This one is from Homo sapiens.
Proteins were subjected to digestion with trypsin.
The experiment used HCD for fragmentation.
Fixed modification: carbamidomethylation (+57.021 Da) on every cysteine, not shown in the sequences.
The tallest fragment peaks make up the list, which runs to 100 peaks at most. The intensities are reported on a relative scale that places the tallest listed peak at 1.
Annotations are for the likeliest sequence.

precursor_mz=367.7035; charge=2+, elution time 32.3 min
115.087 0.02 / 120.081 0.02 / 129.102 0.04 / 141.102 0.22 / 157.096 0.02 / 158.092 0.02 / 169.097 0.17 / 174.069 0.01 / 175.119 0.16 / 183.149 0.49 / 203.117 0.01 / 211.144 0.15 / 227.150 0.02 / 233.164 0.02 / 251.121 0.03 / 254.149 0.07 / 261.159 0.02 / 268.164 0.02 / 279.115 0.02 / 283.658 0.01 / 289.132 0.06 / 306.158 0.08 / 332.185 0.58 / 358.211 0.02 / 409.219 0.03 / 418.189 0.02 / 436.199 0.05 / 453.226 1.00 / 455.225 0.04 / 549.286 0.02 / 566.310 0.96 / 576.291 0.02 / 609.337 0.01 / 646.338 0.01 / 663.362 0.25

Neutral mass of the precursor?
A neutral mass of 733.392 Da follows from (m/z − 1.00728) × 2.

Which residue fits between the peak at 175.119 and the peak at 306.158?
For a gap of 131.039, the match is methionine (M), with residue mass 131.040.

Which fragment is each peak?
- 120.081: immonium F
- 141.102: a(2)
- 158.092: y(1)-NH3
- 169.097: b(2)
- 175.119: y(1)
- 183.149: int PI-CO
- 211.144: int PI
- 233.164: int IF-CO
- 251.121: int FM-CO
- 261.159: int IF
- 279.115: int FM
- 283.658: y(4)^2
- 289.132: y(2)-NH3
- 306.158: y(2)
- 332.185: y(5)^2
- 358.211: int PIF
- 436.199: y(3)-NH3
- 453.226: y(3)
- 549.286: y(4)-NH3
- 566.310: y(4)
- 646.338: y(5)-NH3
- 663.362: y(5)

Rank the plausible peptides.
APIFMR, near certain

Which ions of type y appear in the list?
y1, y2, y3, y4 and y5.

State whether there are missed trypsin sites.
Missed sites: 0.

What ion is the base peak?
What appears at m/z 453.226 is y(3), namely the last 3 residues (FMR), charge 1+.